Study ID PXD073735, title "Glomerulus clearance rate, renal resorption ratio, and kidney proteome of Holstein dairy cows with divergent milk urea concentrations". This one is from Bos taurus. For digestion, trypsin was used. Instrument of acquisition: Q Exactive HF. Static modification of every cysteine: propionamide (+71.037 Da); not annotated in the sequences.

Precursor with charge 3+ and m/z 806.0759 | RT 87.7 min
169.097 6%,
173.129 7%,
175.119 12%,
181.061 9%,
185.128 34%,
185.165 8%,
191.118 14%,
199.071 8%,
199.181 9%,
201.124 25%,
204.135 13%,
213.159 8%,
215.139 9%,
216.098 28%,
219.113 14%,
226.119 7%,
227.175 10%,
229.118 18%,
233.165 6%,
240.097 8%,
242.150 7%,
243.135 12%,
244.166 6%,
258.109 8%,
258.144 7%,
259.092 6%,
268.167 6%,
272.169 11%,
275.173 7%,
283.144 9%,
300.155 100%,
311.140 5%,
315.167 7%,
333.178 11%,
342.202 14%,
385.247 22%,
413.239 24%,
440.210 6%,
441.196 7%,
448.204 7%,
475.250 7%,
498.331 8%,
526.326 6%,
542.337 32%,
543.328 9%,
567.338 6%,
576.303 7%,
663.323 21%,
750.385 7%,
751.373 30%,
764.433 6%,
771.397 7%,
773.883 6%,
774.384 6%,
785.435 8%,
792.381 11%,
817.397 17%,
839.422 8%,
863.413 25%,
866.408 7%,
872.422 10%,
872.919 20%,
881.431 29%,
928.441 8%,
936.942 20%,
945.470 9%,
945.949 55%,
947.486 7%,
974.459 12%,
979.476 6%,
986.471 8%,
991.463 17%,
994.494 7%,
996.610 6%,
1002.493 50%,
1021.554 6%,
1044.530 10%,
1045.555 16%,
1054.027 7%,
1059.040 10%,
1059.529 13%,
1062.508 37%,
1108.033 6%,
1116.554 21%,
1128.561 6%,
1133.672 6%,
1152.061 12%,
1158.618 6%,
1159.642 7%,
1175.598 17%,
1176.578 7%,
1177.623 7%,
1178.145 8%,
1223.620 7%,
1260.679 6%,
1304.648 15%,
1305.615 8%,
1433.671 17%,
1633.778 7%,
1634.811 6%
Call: LADLLEQSLEELAQAESKDQ[Deamidated]GK
Certainty: 0.99
Mods: deamidation on Q20
Molecular formula: C102H170N26O41
Share of listed intensity explained: 65%
Bond coverage: 20 of 21
From protein: 2-aminomuconic semialdehyde dehydrogenase (ALDH8A1, Q0P5F9)
Species: Bos taurus
Neutral mass: 2415.206 Da
Interpreted peaks: y2 +GK at 204.135; y3 +Q[Deamidated] at 333.178; y4 +D at 448.204; y5 +K at 576.303; y6 +S at 663.323; y7 +E at 792.381; y8 +A at 863.413; y9 +Q at 991.463; y10 +A at 1062.508; y11 +L at 1175.598; y12 +E at 1304.648; y13 +E at 1433.671; y14++ +L at 773.883; y15 +S at 1633.778; y15++ at 817.397; y16++ +Q at 881.431; y17++ +E at 945.949; y18++ +L at 1002.493; y19++ +L at 1059.040; y20++ +D at 1116.554; y21++ +A at 1152.061; b2 +LA at 185.128; b3 +D at 300.155; b4 +L at 413.239; b5 +L at 526.326; y3-H2O at 315.167; y9-NH3 at 974.459; y16-H2O++ at 872.422; y16-NH3++ at 872.919; y17-H2O++ at 936.942; y20-NH3++ at 1108.033; b11-H2O at 1223.620; a4 at 385.247; a5 at 498.331; internal SL-CO at 173.129; internal LL-CO at 199.181; internal SL at 201.124; internal LE-CO at 215.139; internal QS at 216.098; internal LL at 227.175; internal DL at 229.118; internal EQ-H2O at 240.097; internal LE at 243.135; internal EQ at 258.109; internal EE at 259.092; internal DLL at 342.202; y14++ isotope at 774.384